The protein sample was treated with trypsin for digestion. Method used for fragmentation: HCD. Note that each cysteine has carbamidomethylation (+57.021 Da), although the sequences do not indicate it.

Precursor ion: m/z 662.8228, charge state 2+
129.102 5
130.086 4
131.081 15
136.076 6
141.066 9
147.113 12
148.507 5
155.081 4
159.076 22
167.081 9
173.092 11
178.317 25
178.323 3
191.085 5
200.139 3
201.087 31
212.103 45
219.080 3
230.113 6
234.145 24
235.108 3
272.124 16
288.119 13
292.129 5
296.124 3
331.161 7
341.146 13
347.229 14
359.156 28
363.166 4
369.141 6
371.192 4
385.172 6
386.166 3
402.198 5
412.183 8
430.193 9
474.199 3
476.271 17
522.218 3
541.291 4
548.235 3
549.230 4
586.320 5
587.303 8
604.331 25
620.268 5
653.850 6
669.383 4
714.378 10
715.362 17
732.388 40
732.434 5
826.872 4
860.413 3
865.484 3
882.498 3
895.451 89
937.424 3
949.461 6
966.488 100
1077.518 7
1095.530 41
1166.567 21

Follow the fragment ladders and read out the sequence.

Precursor (2+) at m/z 662.8228: neutral mass 1323.631 Da.

y ions in order from the C-terminus, measured from water plus a proton (19.018):
y1 147.113: +128.095 = K
y2 234.145: +87.032 = S
y3 347.229: +113.084 = L/I
y4 476.271: +129.042 = E
y5 604.331: +128.060 = Q
y6 732.388: +128.057 = Q
y7 895.451: +163.063 = Y
y8 966.488: +71.037 = A
y9 1095.530: +129.042 = E
y10 1166.567: +71.037 = A
Going from the last y ion to the whole peptide (MH+): 158.07 = a gap (could be A + S, or G + T, in either order)

b series, reading in from the N-terminus, initial value a proton (1.007):
b2 159.076: +158.069 = a gap (could be A + S, or G + T, in either order)
b3 230.113: +71.037 = A
b4 359.156: +129.043 = E
b5 430.193: +71.037 = A

Putting the steps together: [158.069 Da]AEAYQQELSK. This is not a full sequence. L stands for leucine or isoleucine, which have the same mass.

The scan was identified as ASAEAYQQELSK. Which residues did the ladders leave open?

158.069 = AS (calculated 158.069)
Total: 1323.631 Da calculated, 1323.631 Da from the precursor.

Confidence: 0.99
What each peak is: y8 at 966.488 | y7 at 895.451 | b3-H2O at 212.103 | y9 at 1095.530 | y6 at 732.388 | AE internal at 201.087 | b4 at 359.156 | y5 at 604.331 | y2 at 234.145 | b2 at 159.076 | y10 at 1166.567 | y4 at 476.271 | y6-NH3 at 715.362 | AEA internal at 272.124 | a2 at 131.081 | y3 at 347.229 | SAE internal at 288.119 | b4-H2O at 341.146 | y1 at 147.113 | AE-CO internal at 173.092 | y6-H2O at 714.378 | b5 at 430.193 | b2-H2O at 141.066 | b5-H2O at 412.183 | y5-NH3 at 587.303 | y9-H2O at 1077.518 | a4 at 331.161 | imm Y at 136.076 | y8-NH3 at 949.461 | b3 at 230.113 | y5-H2O at 586.320 | y1-H2O at 129.102 | a5 at 402.198 | YQ internal at 292.129 | YQQE internal at 549.230 | QEL internal at 371.192 | y1-NH3 at 130.086 | AYQ internal at 363.166 | QQE internal at 386.166 | AY internal at 235.108